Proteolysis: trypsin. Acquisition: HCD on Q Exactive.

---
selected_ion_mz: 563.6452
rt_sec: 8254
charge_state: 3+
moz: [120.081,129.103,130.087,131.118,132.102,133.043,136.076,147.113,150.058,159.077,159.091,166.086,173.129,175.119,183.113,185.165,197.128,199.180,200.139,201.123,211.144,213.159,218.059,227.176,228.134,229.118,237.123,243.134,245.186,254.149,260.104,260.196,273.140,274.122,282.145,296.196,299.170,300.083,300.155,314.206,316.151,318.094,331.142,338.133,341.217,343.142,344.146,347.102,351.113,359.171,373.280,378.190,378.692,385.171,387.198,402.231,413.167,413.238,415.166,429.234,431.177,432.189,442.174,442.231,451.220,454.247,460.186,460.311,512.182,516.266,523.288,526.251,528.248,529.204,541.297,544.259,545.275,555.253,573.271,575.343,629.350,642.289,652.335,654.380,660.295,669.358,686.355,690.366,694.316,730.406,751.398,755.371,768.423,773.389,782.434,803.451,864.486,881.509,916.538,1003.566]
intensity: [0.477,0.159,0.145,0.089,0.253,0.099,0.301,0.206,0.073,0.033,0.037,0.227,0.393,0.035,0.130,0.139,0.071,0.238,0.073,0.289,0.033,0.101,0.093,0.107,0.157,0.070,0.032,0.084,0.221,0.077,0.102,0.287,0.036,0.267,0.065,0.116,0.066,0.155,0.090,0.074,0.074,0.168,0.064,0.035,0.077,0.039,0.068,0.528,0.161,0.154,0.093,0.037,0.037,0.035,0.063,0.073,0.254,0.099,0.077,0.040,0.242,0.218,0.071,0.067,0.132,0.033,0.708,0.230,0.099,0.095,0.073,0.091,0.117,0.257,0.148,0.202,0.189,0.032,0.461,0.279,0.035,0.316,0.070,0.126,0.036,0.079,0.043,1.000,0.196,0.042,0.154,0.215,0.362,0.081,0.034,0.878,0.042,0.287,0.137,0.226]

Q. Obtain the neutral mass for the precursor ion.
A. 1687.914 Da = 3 × (m/z − 1.00728).

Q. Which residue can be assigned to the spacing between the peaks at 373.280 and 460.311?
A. Here the gap is 87.031, a match for serine (S) with its residue mass of 87.032.

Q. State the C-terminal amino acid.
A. K, that is, lysine.

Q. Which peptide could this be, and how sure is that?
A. IC[Carbamidomethyl]GEILSLLDDSLIK
Confidence: almost certain
Could also be: none found

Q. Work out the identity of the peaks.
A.
147.113: y1
260.196: y2
373.280: y3
460.311: y4
575.343: y5
690.366: y6
803.451: y7
402.231: y7 2+
916.538: y8
1003.566: y9
274.122: b2
331.142: b3
460.186: b4
573.271: b5
686.355: b6
773.389: b7
129.103: y1-H2O
130.087: y1-NH3
442.174: b4-H2O
555.253: b5-H2O
755.371: b7-H2O
432.189: a4
545.275: a5
282.145: int(GEI-H2O)
296.196: int(ILS-H2O)
300.083: int(DDS-H2O)
300.155: int(GEI)
314.206: int(ILS)
316.151: int(DSL)
318.094: int(DDS)
344.146: int(LDD)
347.102: int(C[Carbamidomethyl]GE)
413.238: int(GEIL)
429.234: int(SLLD)
431.177: int(LDDS)
133.043: Imm-C(cam)

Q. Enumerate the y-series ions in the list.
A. y1, y2, y3, y4, y5, y6, y7, y8 and y9.

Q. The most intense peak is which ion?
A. It is y6 at m/z 690.366: the last 6 residues (DDSLIK), charge 1+.

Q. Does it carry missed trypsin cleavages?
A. No.